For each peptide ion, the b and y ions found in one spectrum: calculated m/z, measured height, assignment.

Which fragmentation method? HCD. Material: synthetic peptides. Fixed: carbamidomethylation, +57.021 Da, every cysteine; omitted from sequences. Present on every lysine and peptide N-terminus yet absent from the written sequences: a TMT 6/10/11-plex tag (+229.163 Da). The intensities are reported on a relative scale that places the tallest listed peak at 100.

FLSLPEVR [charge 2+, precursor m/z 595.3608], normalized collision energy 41
175.119 65.0 = y1,
274.187 100.0 = y2,
377.239 39.0 = b1,
403.230 2.0 = y3,
490.323 28.0 = b2,
500.283 19.0 = y4,
577.355 72.0 = b3,
613.367 6.0 = y5,
690.439 54.0 = b4,
700.399 16.0 = y6,
787.492 2.0 = b5,
813.483 19.0 = y7,
916.534 26.0 = b6

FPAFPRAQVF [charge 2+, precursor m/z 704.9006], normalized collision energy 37
166.086 4.0 = y1,
265.155 3.0 = y2,
377.239 62.0 = b1,
473.279 9.0 = b6^2,
474.291 2.0 = b2,
508.798 1.0 = b7^2,
516.785 1.0 = y9^2,
545.328 16.0 = b3,
572.827 11.0 = b8^2,
620.352 1.0 = y5,
622.361 5.0 = b9^2,
692.397 40.0 = b4,
717.404 15.0 = y6,
864.473 6.0 = y7,
935.510 6.0 = y8,
1032.562 100.0 = y9

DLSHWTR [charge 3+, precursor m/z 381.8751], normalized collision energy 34
175.119 32.0 = y1,
276.167 35.0 = y2,
300.156 23.0 = y4^2,
341.690 3.0 = b4^2,
343.672 4.0 = y5^2,
345.197 75.0 = b1,
400.214 3.0 = y6^2,
458.281 50.0 = b2,
462.246 100.0 = y3,
545.313 68.0 = b3,
599.305 17.0 = y4,
682.372 6.0 = b4,
686.337 6.0 = y5,
799.421 1.0 = y6

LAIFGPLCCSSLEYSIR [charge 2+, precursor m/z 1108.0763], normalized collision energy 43
175.119 20.0 = y1,
288.203 5.0 = y2,
343.254 67.0 = b1,
375.235 5.0 = y3,
414.291 100.0 = b2,
527.375 36.0 = b3,
538.298 20.0 = y4,
667.341 3.0 = y5,
674.444 12.0 = b4,
731.465 16.0 = b5,
780.425 3.0 = y6,
867.457 3.0 = y7,
941.602 5.0 = b7,
954.489 3.0 = y8,
1101.633 1.0 = b8,
1114.520 3.0 = y9,
1274.550 2.0 = y10,
1387.634 1.0 = y11,
1484.687 2.0 = y12,
1541.709 3.0 = y13,
1688.777 1.0 = y14

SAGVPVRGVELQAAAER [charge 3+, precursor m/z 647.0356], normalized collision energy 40
175.119 80.0 = y1,
304.162 5.3 = y2,
317.202 12.0 = b1,
375.199 6.7 = y3,
388.239 9.3 = b2,
445.261 49.3 = b3,
446.236 10.7 = y4,
448.779 10.7 = b7^2,
477.290 2.7 = b8^2,
517.273 16.0 = y5,
526.824 2.7 = b9^2,
544.329 100.0 = b4,
591.346 46.7 = b10^2,
600.328 4.0 = y11^2,
645.331 16.0 = y6,
647.888 28.0 = b11^2,
698.389 17.3 = y13^2,
711.917 54.7 = b12^2,
740.450 12.0 = b6,
747.435 38.7 = b13^2,
747.923 25.3 = y14^2,
758.416 30.7 = y7,
776.434 8.0 = y15^2,
782.954 29.3 = b14^2,
811.952 13.3 = y16^2,
818.473 10.7 = b15^2,
882.994 17.3 = b16^2,
887.458 24.0 = y8,
986.527 6.7 = y9,
1043.548 44.0 = y10,
1181.684 1.3 = b10,
1294.768 2.7 = b11,
1395.770 1.3 = y13

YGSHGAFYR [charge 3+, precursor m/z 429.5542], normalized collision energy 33
175.119 30.0 = y1,
337.677 29.0 = b4^2,
338.182 18.0 = y2,
366.187 31.0 = b5^2,
375.688 19.0 = y6^2,
393.234 6.0 = b1,
401.706 19.0 = b6^2,
419.204 2.0 = y7^2,
447.714 4.0 = y8^2,
450.255 23.0 = b2,
475.240 8.0 = b7^2,
485.251 21.0 = y3,
537.287 79.0 = b3,
556.288 25.0 = y4,
613.309 100.0 = y5,
674.346 1.0 = b4,
750.368 2.0 = y6,
894.422 2.0 = y8

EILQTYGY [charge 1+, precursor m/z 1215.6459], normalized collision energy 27
359.213 23.0 = b1,
402.166 1.0 = y3,
472.297 47.0 = b2,
503.214 2.0 = y4,
585.381 68.0 = b3,
631.272 2.0 = y5,
713.440 100.0 = b4,
744.356 2.0 = y6,
814.487 93.0 = b5,
857.440 2.0 = y7,
977.551 79.0 = b6,
1034.572 47.0 = b7

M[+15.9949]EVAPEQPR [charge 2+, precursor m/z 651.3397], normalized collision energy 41
175.119 59.1 = y1,
272.172 90.9 = y2,
313.666 1.5 = y5^2,
377.206 13.6 = b1,
400.230 100.0 = y3,
506.248 21.2 = b2,
529.273 4.5 = y4,
605.317 25.8 = b3,
626.326 81.8 = y5,
676.354 40.9 = b4,
697.363 65.1 = y6,
796.431 75.8 = y7,
902.449 7.6 = b6,
925.474 62.1 = y8

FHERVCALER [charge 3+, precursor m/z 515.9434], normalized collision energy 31
175.119 77.0 = y1,
257.652 5.0 = b2^2,
304.162 3.0 = y2,
322.174 3.0 = b3^2,
324.660 3.0 = y5^2,
377.239 6.0 = b1,
400.224 16.0 = b4^2,
417.246 5.0 = y3,
449.758 2.0 = b5^2,
452.245 29.0 = y7^2,
488.283 10.0 = y4,
514.298 15.0 = b2,
529.774 6.0 = b6^2,
565.292 21.0 = b7^2,
585.296 13.0 = y9^2,
621.834 37.0 = b8^2,
643.340 15.0 = b3,
648.313 20.0 = y5,
686.356 100.0 = b9^2,
747.382 21.0 = y6